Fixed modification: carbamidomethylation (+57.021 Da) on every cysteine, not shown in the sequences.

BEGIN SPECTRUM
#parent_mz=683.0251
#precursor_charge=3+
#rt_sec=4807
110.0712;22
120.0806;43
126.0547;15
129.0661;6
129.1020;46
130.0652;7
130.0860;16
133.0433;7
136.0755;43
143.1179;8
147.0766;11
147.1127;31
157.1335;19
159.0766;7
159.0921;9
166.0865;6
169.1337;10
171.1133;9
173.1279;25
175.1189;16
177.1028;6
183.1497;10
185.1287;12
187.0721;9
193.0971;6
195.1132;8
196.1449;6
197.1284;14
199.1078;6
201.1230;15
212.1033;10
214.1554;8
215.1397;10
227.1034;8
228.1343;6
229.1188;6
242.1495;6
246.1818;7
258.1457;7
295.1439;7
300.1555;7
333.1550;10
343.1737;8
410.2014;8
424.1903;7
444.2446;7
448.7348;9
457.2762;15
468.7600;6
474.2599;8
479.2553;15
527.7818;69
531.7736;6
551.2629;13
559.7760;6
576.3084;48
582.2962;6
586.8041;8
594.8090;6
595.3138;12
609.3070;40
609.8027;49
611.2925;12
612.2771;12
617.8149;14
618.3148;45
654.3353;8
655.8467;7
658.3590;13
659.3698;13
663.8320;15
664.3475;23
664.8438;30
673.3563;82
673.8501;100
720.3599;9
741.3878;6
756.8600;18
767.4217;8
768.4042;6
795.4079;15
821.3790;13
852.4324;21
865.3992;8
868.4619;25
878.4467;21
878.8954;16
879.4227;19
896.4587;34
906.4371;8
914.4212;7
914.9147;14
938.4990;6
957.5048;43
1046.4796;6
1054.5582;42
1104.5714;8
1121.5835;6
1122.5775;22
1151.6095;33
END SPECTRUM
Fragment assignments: 147.1127 y(1) +K, 246.1818 y(2) +V, 658.3590 y(5) +PEW, 957.5048 y(8) +PTT, 479.2553 y(8) 2+, 1054.5582 y(9) +P, 527.7818 y(9) 2+, 1151.6095 y(10) +P, 576.3084 y(10) 2+, 343.1737 b(3) +ARD, 611.2925 b(6) +GPN, 795.4079 b(8) +AL, 896.4587 b(9) +T, 448.7348 b(9) 2+, 129.1020 y(1)-H2O, 130.0860 y(1)-NH3, 741.3878 y(6)-H2O, 618.3148 y(11)-NH3 2+, 333.1550 b(7)-NH3 2+, 878.4467 b(9)-H2O, 767.4217 a(8), 868.4619 a(9), 300.1555 int PTT, 159.0921 imm(W)
Top candidate: ARDGPNALTPPPTTPEWVK [secure]
Modified residues: none | Formula: C92H143N25O28 | Error: +0.0 ppm | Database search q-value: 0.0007

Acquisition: organism=Bos taurus. Digestion protease: trypsin. Fragmentation by HCD; spectra measured on Orbitrap Exploris 480.